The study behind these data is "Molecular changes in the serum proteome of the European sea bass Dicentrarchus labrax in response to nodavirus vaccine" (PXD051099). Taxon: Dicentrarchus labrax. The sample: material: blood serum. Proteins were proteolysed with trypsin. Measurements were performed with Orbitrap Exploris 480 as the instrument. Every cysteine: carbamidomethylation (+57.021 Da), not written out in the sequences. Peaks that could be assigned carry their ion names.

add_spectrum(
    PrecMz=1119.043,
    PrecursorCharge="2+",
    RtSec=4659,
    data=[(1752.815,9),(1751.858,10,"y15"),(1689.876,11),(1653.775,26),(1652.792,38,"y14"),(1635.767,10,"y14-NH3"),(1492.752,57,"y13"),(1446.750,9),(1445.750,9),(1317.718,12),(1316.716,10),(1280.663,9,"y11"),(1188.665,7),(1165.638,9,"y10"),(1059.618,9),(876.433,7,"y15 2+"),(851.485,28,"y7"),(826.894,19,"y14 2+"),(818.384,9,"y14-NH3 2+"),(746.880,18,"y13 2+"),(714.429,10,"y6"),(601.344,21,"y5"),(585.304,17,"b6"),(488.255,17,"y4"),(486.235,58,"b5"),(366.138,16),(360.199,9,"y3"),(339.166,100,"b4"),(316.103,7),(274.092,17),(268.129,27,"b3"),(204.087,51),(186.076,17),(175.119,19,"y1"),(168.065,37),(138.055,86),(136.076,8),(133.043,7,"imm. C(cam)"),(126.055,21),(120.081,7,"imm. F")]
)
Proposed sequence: VD(-18.01)AAFVCPDDNTVHIIQGQR
Confidence in the match: 85%
Mods: dehydration on D2; Calculated mass: 2236.0695 Da; Matched intensity: 58%